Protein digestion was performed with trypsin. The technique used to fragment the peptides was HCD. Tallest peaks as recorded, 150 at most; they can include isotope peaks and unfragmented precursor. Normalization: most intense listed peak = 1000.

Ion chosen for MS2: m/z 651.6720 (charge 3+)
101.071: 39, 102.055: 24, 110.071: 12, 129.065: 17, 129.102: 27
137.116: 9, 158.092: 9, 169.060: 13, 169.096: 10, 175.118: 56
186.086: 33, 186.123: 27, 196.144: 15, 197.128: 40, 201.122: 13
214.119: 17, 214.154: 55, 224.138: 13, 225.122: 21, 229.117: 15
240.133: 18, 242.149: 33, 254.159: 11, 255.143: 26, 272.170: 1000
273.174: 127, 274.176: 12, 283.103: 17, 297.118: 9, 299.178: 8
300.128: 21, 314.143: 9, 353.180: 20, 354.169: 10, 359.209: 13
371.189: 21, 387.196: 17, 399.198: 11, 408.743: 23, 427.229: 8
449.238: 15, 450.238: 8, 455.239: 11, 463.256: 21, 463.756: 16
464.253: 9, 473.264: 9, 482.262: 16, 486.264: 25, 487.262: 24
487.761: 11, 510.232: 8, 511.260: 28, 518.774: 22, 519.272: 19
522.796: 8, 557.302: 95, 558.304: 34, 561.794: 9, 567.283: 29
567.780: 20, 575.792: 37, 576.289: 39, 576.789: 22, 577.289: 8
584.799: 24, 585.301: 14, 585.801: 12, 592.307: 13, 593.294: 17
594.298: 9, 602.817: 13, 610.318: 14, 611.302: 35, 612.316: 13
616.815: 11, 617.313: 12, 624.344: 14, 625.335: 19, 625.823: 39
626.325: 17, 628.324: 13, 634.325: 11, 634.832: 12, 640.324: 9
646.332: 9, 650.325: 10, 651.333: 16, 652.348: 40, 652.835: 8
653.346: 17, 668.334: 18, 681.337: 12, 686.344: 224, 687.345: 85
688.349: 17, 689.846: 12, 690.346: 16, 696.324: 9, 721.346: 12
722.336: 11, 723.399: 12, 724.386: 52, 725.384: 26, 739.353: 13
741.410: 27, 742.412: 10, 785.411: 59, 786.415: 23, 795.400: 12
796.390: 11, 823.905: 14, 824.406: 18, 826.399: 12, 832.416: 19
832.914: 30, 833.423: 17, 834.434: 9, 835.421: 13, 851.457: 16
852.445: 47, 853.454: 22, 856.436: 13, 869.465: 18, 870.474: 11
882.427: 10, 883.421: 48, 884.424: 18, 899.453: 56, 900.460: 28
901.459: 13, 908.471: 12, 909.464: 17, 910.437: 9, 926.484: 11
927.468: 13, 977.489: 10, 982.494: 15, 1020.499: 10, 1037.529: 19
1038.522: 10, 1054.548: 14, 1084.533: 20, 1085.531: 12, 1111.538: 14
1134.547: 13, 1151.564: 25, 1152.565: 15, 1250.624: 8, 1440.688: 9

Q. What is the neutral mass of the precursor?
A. 1951.994 Da, where the mass equals 3 times (m/z − 1.00728).

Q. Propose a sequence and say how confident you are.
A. QLEKELQGQNVEAVDPR
Estimated confidence: 0.99
Alternative assignments: none

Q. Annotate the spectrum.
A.
y2: 272.170
y6: 686.344
y2 M+1: 273.174
y5: 557.302
y6 M+1: 687.345
y7: 785.411
y8: 899.453
y1: 175.118
a2: 214.154
b6-NH3: 724.386
b7-NH3: 852.445
b10-NH3²⁺: 576.289
b11-NH3²⁺: 625.823
a1: 101.071
b10-H2O²⁺: 575.792
b5-NH3: 611.302
y5 M+1: 558.304
internal QG: 186.086
b2: 242.149
b15-H2O²⁺ M+1: 832.914
y8 M+1: 900.460
internal NV-CO: 186.123
b6: 741.410
y2-NH3: 255.143
b6-NH3 M+1: 725.384
y4: 486.264
b10-NH3: 1151.564
b10²⁺: 584.799
immonium E: 102.055
y7 M+1: 786.415
b9-H2O²⁺: 518.774
b7-NH3 M+1: 853.454
b10-NH3²⁺ M+1: 576.789
b2-NH3: 225.122
b3: 371.189
internal GQN: 300.128
y10: 1084.533
b3-H2O: 353.180
b9-NH3: 1037.529
b9-H2O²⁺ M+1: 519.272
b15-H2O²⁺: 832.416
b7: 869.465
y6-H2O: 668.334
y6 M+2: 688.349
b11-NH3²⁺ M+1: 626.325
y3: 387.196
internal NV: 214.119
b15-H2O²⁺ M+2: 833.423
b8-NH3: 909.464
b4-NH3: 482.262
b7-H2O: 851.457
b12-NH3²⁺: 690.346
internal VE: 229.117
b10-NH3 M+1: 1152.565
b9: 1054.548
b5-H2O: 610.318
b10²⁺ M+1: 585.301
y15²⁺: 856.436
b2-H2O: 224.138
b5: 628.324
internal VE-CO: 201.122
y8 M+2: 901.459
b12-H2O²⁺: 689.846
b8-H2O: 908.471
y10 M+1: 1085.531
y2 M+2: 274.176
b10²⁺ M+2: 585.801
b6-H2O: 723.399
internal GQNV: 399.198
b8: 926.484
b7 M+1: 870.474
y2-H2O: 254.159
b8-NH3²⁺: 455.239
b6 M+1: 742.412
y8-NH3: 882.427
internal QGQ: 314.143
y1-NH3: 158.092
b11-NH3: 1250.624
b10-NH3²⁺ M+2: 577.289
internal LQGQ: 427.229

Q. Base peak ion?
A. m/z 272.170 corresponds to y2, i.e. the last 2 residues (PR), charge 1+.

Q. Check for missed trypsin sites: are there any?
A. 1, C-terminal to K4.

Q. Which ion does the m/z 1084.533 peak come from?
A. The identity of the m/z 1084.533 peak is y10: the last 10 residues (GQNVEAVDPR), charge 1+.